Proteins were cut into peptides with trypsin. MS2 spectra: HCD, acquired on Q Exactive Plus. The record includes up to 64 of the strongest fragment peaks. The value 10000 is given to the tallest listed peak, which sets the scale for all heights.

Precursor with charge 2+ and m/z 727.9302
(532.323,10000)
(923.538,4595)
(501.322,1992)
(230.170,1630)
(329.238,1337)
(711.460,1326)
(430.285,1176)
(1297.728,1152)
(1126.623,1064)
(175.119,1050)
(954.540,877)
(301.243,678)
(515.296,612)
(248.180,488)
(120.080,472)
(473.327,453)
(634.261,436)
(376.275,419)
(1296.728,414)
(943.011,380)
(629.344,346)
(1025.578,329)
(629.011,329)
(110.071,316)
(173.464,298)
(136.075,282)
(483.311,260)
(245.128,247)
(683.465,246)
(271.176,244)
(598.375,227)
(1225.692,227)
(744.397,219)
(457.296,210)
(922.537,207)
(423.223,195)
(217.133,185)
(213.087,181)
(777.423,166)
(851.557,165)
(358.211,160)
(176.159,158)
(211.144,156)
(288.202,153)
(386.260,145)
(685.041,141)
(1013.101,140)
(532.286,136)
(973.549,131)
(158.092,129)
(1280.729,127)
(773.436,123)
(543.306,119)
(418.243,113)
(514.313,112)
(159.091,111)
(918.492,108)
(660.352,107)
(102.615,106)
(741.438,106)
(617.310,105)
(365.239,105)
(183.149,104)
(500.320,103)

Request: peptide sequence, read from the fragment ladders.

With a charge of 2+, the precursor at m/z 727.9302 amounts to 1453.846 Da as a neutral molecule.

The y series goes from the C-terminus, and its starting value is water plus a proton (19.018):
y1 175.119: +156.101 = R
y2 288.202: +113.083 = L/I
y4 532.323: +244.121 = a gap, perhaps F + P, or L/I + M
y6 744.397: +212.074 = a gap, perhaps D + P
y8 954.540: +210.143 = a gap, perhaps L/I + P
y9 1025.578: +71.038 = A
y10 1126.623: +101.045 = T
Final y -> MH+: 328.23 = V with the terminal +229.16

For the b series, read from the N-terminus and start from a proton (1.007):
b1 329.238: +328.231 = V with the terminal +229.16
b2 430.285: +101.047 = T
b3 501.322: +71.037 = A
b4 598.375: +97.053 = P
b5 711.460: +113.085 = L/I
b7 923.538: +212.078 = a gap, perhaps D + P

These singly charged ions give only part of the sequence: (tmt)-VTAPL[212.078][244.121]LR. Mass does not tell L from I, so L stands for either.

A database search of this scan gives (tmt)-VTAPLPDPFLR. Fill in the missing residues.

212.078 Da is PD, whose residues add up to 212.080.
244.121 Da is PF, whose residues add up to 244.121.
Calculated mass 1453.850 Da; observed 1453.846 Da.

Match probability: 0.99
Labelled peaks:
532.323,y4
923.538,b7
501.322,b3
230.170,intact tag
329.238,b1
711.460,b5
430.285,b2
1126.623,y10
175.119,y1
954.540,y8
301.243,a1
515.296,y4-NH3
120.080,imm. F
473.327,a3
629.344,y5-H2O
1025.578,y9
483.311,b3-H2O
245.128,internal-PF
683.465,a5
271.176,y2-NH3
598.375,b4
744.397,y6
423.223,internal-PLPD
217.133,internal-PF-CO
213.087,internal-PD
358.211,internal-PFL
211.144,internal-PL
288.202,y2
158.092,y1-NH3
418.243,y3-NH3
514.313,y4-H2O
183.149,internal-PL-CO